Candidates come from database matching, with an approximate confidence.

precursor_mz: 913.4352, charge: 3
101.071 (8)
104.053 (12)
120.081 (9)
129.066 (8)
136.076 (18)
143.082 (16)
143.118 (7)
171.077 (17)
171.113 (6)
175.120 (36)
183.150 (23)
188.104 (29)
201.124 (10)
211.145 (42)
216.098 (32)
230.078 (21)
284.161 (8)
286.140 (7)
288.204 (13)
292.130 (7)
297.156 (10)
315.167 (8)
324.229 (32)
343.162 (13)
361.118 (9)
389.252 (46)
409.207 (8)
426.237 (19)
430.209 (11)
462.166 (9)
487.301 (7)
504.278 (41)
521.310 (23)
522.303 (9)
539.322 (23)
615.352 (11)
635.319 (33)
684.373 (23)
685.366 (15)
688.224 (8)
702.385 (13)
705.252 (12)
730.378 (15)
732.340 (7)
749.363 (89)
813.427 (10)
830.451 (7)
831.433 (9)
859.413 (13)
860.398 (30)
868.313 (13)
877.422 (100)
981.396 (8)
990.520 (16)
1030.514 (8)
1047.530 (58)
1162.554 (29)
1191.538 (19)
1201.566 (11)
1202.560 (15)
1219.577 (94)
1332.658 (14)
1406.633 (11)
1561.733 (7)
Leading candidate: NTPLLYQDTMNDLGDGLQNMDTLR
Match confidence: very high
Molecular formula: C114H184N32O42S2 | Calculated monoisotopic mass: 2737.2687 Da | Error: +5.5 ppm | Matched intensity: 83% | Backbone bonds with an ion: 17 of 23 | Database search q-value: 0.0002 | From protein: PhIL1 interacting protein PIP2 (PF3D7_1431100, Q8ILF4) | Protein positions: 10-33 | Organism: Plasmodium falciparum | Precursor neutral mass: 2737.284 Da
Fragment assignments:
101.071 (8) [immonium Q]
104.053 (12) [immonium M]
120.081 (9) [unknown]
129.066 (8) [unknown]
136.076 (18) [immonium Y]
143.082 (16) [unknown]
143.118 (7) [internal LG-CO]
171.077 (17) [unknown]
171.113 (6) [internal LG]
175.120 (36) [y(1)]
183.150 (23) [internal PL-CO]
188.104 (29) [a(2)]
201.124 (10) [unknown]
211.145 (42) [internal PL]
216.098 (32) [b(2)]
230.078 (21) [internal ND]
284.161 (8) [unknown]
286.140 (7) [internal DLG]
288.204 (13) [y(2)]
292.130 (7) [internal YQ]
297.156 (10) [unknown]
315.167 (8) [unknown]
324.229 (32) [internal PLL]
343.162 (13) [internal NDL]
361.118 (9) [internal MND]
389.252 (46) [y(3)]
409.207 (8) [b(4)-NH3]
426.237 (19) [b(4)]
430.209 (11) [y(7)-H2O^2]
462.166 (9) [internal DTMN]
487.301 (7) [unknown]
504.278 (41) [y(4)]
521.310 (23) [b(5)-H2O]
522.303 (9) [unknown]
539.322 (23) [b(5)]
615.352 (11) [internal PLLYQ]
635.319 (33) [y(5)]
684.373 (23) [b(6)-H2O]
685.366 (15) [unknown]
688.224 (8) [unknown]
702.385 (13) [b(6)]
705.252 (12) [unknown]
730.378 (15) [internal PLLYQD]
732.340 (7) [y(6)-NH3]
749.363 (89) [y(6)]
813.427 (10) [unknown]
830.451 (7) [b(7)]
831.433 (9) [unknown]
859.413 (13) [y(7)-H2O]
860.398 (30) [y(7)-NH3]
868.313 (13) [unknown]
877.422 (100) [y(7)]
981.396 (8) [unknown]
990.520 (16) [unknown]
1030.514 (8) [unknown]
1047.530 (58) [y(9)]
1162.554 (29) [y(10)]
1191.538 (19) [unknown]
1201.566 (11) [y(11)-H2O]
1202.560 (15) [y(11)-NH3]
1219.577 (94) [y(11)]
1332.658 (14) [y(12)]
1406.633 (11) [b(12)]
1561.733 (7) [y(14)]

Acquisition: This sample is of Plasmodium falciparum 3D7 origin. Conditions of this sample: strain: 3D7; material: gametocytes; extract: acid-extracted histones, in-gel digest. Enzymatic digestion was performed using trypsin. Data were collected on Q Exactive Plus.